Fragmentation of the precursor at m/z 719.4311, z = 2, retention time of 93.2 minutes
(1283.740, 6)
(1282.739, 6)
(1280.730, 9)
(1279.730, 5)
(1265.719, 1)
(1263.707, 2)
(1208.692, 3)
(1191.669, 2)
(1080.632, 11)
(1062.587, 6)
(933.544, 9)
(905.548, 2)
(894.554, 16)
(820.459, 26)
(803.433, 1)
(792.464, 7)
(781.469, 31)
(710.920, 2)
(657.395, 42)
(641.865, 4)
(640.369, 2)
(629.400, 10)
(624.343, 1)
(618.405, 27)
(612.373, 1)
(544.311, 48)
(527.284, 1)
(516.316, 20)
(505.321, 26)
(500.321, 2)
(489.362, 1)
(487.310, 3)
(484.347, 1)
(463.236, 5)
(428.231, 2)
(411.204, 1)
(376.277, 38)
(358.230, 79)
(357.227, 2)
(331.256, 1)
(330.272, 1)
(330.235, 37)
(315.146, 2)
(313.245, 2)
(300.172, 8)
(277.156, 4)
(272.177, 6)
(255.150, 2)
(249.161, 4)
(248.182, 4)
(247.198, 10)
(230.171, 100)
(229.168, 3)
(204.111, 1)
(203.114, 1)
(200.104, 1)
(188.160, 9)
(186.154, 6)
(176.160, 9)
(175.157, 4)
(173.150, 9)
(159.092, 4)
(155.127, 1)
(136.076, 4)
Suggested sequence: [+229.1629]-QWLYLEK[+229.1629]
Probability: 99%
Modified residues: a TMT 6/10/11-plex tag on the N-terminus and a TMT 6/10/11-plex tag on K7
Elemental formula: C64[13C]8H110N12[15N]2O16
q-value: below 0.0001
Species: Mus musculus
Neutral mass: 1436.848 Da
Residues whose order the peaks leave open: none
Peak identities:
230.171,cleaved tag
358.230,b1
544.311,b2
657.395,b3
376.277,y1
330.235,a1
781.469,y4
618.405,y3
820.459,b4
505.321,y2
516.316,a2
894.554,y5
1080.632,y6
629.400,a3
933.544,b5
300.172,int WL
792.464,a4
272.177,int WL-CO
1062.587,b6
463.236,int WLY
277.156,int LY
136.076,imm Y
249.161,int LY-CO
159.092,imm W
487.310,y2-H2O
905.548,a5
710.920,p-NH3(2+)
640.369,b3-NH3
803.433,b4-NH3
527.284,b2-NH3

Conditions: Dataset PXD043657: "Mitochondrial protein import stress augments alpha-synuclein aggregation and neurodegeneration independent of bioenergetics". Sample origin: Mus musculus. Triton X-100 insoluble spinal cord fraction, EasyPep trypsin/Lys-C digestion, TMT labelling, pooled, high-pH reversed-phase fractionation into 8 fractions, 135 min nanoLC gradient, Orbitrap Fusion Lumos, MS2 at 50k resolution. Conditions of this sample: material: spinal cord, Triton X-100 insoluble fraction; extract: 0.5% Triton X-100 insoluble fraction. Proteins were digested with trypsin. The measurements were made on Orbitrap Fusion Lumos.